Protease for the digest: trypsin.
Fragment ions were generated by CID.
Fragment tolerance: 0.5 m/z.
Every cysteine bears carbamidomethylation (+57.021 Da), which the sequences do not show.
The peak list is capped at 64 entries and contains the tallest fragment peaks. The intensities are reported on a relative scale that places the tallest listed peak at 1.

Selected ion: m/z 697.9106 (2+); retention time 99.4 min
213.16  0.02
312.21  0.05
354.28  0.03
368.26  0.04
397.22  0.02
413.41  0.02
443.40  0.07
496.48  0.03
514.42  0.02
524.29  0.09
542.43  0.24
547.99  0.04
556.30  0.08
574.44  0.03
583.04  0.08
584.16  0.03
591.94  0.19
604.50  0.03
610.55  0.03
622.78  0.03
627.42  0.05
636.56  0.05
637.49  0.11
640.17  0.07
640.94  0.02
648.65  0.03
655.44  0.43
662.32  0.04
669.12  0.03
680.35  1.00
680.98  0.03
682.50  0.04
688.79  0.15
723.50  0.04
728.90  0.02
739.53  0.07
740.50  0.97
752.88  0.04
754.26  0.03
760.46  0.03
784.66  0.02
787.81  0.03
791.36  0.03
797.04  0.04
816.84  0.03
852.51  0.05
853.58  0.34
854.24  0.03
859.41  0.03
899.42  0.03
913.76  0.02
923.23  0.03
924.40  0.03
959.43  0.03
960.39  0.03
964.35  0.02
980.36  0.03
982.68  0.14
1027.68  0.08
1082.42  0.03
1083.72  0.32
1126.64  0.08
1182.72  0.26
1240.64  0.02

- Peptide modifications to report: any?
  Yes. To report: a heavy SILAC label on K12.

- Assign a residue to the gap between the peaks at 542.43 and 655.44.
  A residue mass of 113.08, that of leucine or isoleucine (L/I), matches the observed gap of 113.01.

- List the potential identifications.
  IVVTEIPFQVNK(+8) (almost certain, 99%)

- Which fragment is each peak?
  740.50 = y6; 655.44 = b6; 853.58 = y7; 1083.72 = y9; 1182.72 = y10; 542.43 = b5; 591.94 = y10++; 688.79 = p-H2O++; 982.68 = y8; 637.49 = b6-H2O; 524.29 = b5-H2O; 1126.64 = b10; 1027.68 = b9; 312.21 = b3; 723.50 = y6-NH3; 368.26 = y3; 496.48 = y4; 514.42 = a5; 213.16 = b2; 413.41 = b4

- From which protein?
  DNA gyrase subunit A (gyrA, P20831), residues 259 to 270 (shared; other genes: 4).

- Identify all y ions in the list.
  y3, y4, y6, y7, y8, y9 and y10.

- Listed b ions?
  b2, b3, b4, b5, b6, b9 and b10.

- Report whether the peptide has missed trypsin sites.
  Zero.